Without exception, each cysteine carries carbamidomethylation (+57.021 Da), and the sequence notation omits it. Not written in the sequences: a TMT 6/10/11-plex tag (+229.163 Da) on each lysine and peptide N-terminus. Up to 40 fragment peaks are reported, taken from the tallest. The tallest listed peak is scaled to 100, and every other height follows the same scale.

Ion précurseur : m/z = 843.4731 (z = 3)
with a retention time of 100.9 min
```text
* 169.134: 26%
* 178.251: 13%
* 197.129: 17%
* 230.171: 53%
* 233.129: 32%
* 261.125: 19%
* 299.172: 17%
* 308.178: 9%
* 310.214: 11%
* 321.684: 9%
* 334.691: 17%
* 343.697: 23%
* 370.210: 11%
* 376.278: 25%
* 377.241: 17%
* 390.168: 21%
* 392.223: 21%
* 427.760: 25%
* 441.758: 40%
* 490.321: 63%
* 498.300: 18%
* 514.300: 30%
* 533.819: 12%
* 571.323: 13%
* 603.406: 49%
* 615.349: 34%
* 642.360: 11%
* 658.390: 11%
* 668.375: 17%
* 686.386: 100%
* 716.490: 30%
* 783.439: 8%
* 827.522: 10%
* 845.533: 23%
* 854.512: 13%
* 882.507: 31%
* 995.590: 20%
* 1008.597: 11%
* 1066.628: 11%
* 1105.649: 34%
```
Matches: {"FHTAPVLANENPYELLNK": "near certain"}
Chemical formula: C111[13C]8H184N26[15N]2O32
Calculated monoisotopic mass: 2527.3841 Da
Mass error: +5.3 ppm
Backbone bonds with an ion: 15 of 17
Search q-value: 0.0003
Protein match: DUF3893 domain-containing protein (Dhaf_0647, B8FVS6)
Residues: 219-236
Species: Desulfitobacterium hafniense
Residues whose order the peaks leave open: N9-N11
Fragment ions: 686.386 = b4, 490.321 = y2, 230.171 = intact tag, 603.406 = y3, 441.758 = b6++, 1105.649 = y7, 615.349 = b3, 233.129 = PY-CO internal, 882.507 = b6, 716.490 = y4, 514.300 = b2, 169.134 = PV-CO internal, 376.278 = y1, 343.697 = b4++, 845.533 = y5, 390.168 = PYE internal, 392.223 = b5++, 995.590 = b7, 261.125 = PY internal, 498.300 = b7++, 334.691 = b4-H2O++, 668.375 = b4-H2O, 377.241 = b1, 299.172 = b3-H2O++, 197.129 = PV internal, 854.512 = a6, 533.819 = b8++, 310.214 = PVL internal, 658.390 = a4, 1066.628 = b8, 1008.597 = y6, 827.522 = y5-H2O, 308.178 = b3++, 783.439 = b5

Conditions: Material from Desulfitobacterium hafniense DCB-2 was analysed. Sample details: strain: DCB-2; material: cells; extract: OFF-Gel peptide fraction; fraction: 05. Digestion protease: trypsin. These are HCD spectra acquired on Orbitrap Fusion Lumos.